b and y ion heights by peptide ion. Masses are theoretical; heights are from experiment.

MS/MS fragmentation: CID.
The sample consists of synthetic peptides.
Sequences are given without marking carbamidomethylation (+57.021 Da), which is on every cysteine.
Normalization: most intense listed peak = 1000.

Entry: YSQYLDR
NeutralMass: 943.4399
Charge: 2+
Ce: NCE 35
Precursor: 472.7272
peakList:
- [175.119, 100, "y1"]
- [251.103, 340, "b2"]
- [290.146, 220, "y2"]
- [347.680, 270, "y5(2+)"]
- [379.161, 120, "b3"]
- [391.196, 50, "y6(2+)"]
- [403.230, 360, "y3"]
- [542.225, 130, "b4"]
- [566.293, 1000, "y4"]
- [655.309, 70, "b5"]
- [694.352, 950, "y5"]
- [770.336, 50, "b6"]
- [781.384, 330, "y6"]

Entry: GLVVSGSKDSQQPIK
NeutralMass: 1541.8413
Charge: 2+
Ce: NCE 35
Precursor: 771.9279
peakList:
- [260.197, 20, "y2"]
- [270.181, 280, "b3"]
- [357.250, 580, "y3"]
- [369.250, 90, "b4"]
- [456.282, 70, "b5"]
- [465.748, 20, "b10(2+)"]
- [485.308, 70, "y4"]
- [513.303, 20, "b6"]
- [515.780, 30, "y9(2+)"]
- [529.777, 20, "b11(2+)"]
- [544.291, 80, "y10(2+)"]
- [587.807, 590, "y11(2+)"]
- [593.807, 60, "b12(2+)"]
- [600.335, 80, "b7"]
- [613.367, 50, "y5"]
- [637.341, 920, "y12(2+)"]
- [642.333, 30, "b13(2+)"]
- [686.875, 470, "y13(2+)"]
- [698.875, 10, "b14(2+)"]
- [700.399, 490, "y6"]
- [728.430, 60, "b8"]
- [743.417, 10, "y14(2+)"]
- [815.426, 500, "y7"]
- [843.457, 370, "b9"]
- [930.489, 50, "b10"]
- [943.521, 230, "y8"]
- [1030.553, 300, "y9"]
- [1058.548, 190, "b11"]
- [1087.574, 760, "y10"]
- [1174.606, 1000, "y11"]
- [1186.606, 630, "b12"]
- [1273.675, 290, "y12"]
- [1372.743, 20, "y13"]
- [1396.743, 120, "b14"]

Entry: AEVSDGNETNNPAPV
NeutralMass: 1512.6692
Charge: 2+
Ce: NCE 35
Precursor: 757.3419
peakList:
- [215.139, 120, "y2"]
- [300.155, 70, "b3"]
- [383.229, 80, "y4"]
- [387.187, 30, "b4"]
- [497.272, 90, "y5"]
- [502.214, 30, "b5"]
- [559.236, 10, "b6"]
- [611.315, 50, "y6"]
- [673.279, 60, "b7"]
- [712.362, 320, "y7"]
- [802.321, 240, "b8"]
- [841.405, 90, "y8"]
- [903.369, 40, "b9"]
- [955.448, 20, "y9"]
- [1012.469, 60, "y10"]
- [1017.412, 110, "b10"]
- [1127.496, 120, "y11"]
- [1131.455, 130, "b11"]
- [1214.528, 280, "y12"]
- [1299.545, 1000, "b13"]

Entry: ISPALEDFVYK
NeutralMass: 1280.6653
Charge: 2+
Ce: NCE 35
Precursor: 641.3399
peakList:
- [482.297, 20, "b5"]
- [541.282, 1000, "y9(2+)"]
- [556.313, 10, "y4"]
- [584.798, 40, "y10(2+)"]
- [671.340, 20, "y5"]
- [800.383, 50, "y6"]
- [913.467, 40, "y7"]
- [1081.556, 80, "y9"]